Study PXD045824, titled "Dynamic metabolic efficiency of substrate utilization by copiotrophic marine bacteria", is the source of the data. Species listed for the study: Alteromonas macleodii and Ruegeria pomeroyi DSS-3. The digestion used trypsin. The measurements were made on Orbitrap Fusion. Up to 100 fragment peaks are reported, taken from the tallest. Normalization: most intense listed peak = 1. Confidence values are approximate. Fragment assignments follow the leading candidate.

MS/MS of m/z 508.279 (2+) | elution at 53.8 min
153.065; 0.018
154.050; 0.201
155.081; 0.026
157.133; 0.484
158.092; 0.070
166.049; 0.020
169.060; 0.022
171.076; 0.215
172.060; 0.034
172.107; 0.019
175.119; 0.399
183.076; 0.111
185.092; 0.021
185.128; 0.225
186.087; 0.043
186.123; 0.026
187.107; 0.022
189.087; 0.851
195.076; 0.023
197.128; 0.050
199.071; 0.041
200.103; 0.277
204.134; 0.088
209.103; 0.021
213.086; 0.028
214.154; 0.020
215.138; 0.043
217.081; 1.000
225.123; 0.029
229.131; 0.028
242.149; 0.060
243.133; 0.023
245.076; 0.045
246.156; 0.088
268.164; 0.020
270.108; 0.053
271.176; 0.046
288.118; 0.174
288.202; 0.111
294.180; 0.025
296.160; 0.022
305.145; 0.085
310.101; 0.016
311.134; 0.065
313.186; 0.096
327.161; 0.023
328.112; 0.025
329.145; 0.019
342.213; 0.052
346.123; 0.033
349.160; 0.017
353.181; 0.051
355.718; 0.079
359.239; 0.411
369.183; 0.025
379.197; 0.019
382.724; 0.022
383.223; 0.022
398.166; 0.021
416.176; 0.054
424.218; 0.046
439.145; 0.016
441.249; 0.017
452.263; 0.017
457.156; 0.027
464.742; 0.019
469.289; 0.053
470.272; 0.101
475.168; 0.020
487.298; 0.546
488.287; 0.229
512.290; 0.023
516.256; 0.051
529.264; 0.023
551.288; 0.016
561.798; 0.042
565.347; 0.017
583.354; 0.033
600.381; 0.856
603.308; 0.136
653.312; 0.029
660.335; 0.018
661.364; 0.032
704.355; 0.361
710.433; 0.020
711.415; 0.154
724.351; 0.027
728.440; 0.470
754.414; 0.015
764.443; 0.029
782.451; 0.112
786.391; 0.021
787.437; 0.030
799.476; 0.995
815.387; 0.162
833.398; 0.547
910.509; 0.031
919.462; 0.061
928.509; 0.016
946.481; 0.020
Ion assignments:
158.092: y1-NH3
172.107: internal AQ-CO
175.119: y1
189.087: a2
199.071: b2-H2O
200.103: internal AQ
214.154: internal QL-CO
217.081: b2
242.149: internal QL
270.108: b3-H2O
271.176: y2-NH3
288.118: b3
288.202: y2
311.134: internal EAQ-H2O
313.186: internal AQL
329.145: internal EAQ
342.213: y3-NH3
359.239: y3
398.166: b4-H2O
416.176: b4
469.289: y4-H2O
470.272: y4-NH3
487.298: y4
529.264: b5
583.354: y5-NH3
600.381: y5
711.415: y6-NH3
728.440: y6
782.451: y7-NH3
799.476: y7
910.509: y8-H2O
Sequences that fit:
  SEAQLQAIR, probability 99%
PTMs: none; Chemical formula: C42H74N14O15; Matched intensity: 62%; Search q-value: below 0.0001; From protein: Oligopeptide/dipeptide ABC transporter, ATP-binding protein (SPO3777, Q5LLY8); Organism: Ruegeria pomeroyi
Probably co-isolated: ALETDEIAR, charge 2, m/z 509.26; its peaks: b2 185.128, y2 246.156, y5 603.308, y6 704.355, y7 833.398, y8 946.481